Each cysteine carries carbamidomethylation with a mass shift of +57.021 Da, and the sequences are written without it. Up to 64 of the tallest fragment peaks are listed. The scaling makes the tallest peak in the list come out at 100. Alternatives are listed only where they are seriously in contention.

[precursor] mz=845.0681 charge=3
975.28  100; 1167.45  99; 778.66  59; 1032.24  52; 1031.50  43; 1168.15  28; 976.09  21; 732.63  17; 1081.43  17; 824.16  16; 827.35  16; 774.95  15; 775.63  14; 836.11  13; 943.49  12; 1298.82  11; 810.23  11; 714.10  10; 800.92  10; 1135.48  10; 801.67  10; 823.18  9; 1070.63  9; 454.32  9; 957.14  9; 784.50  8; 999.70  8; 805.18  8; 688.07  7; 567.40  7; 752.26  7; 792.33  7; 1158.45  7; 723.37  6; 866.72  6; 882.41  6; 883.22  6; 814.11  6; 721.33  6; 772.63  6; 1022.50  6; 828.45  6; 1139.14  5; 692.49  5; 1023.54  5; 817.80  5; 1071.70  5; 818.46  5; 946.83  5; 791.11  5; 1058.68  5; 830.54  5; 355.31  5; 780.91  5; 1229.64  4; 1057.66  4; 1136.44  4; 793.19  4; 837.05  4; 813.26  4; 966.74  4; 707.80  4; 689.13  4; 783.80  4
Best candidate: TVGDVIGQYHPHGDSSVYEAM[Oxidation]VR 99%
Modified residues: oxidation on M21
Molecular formula: C109H165N31O37S
Error: +4.8 ppm
Matched intensity: 48%
Bond coverage: 10 of 22
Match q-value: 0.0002
Protein match: DNA topoisomerase 4 subunit A (parC, Q93KF4)
Residues: 66-88
Taxon: Staphylococcus aureus
Ion assignments:
m/z 454.32: b5-H2O
m/z 567.40: b6-H2O
m/z 732.63: y13++
m/z 778.66: y21+++
m/z 784.50: y6
m/z 800.92: y14++
m/z 882.41: y15++
m/z 957.14: b18++
m/z 975.28: y17++
m/z 1031.50: y18++
m/z 1070.63: b10
m/z 1071.70: b10 M+1
m/z 1081.43: y19++
m/z 1167.45: b11 or y21++
m/z 1229.64: y11

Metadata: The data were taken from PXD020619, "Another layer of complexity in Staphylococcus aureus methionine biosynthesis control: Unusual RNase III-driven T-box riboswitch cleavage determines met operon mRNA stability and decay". Sampled organism(s): Staphylococcus aureus subsp. aureus str. Newman. Sample details: strain: Newman; material: cells; medium: chemically defined medium without methionine; treatment: methionine addition after methionine deprivation; dose: 10 mM methionine; time: 60 min after methionine addition; method: Orbitrap Elite, label-free. The protease here was trypsin. Fragmentation used: CID. Low-resolution MS/MS; allow 0.5 m/z on fragment masses.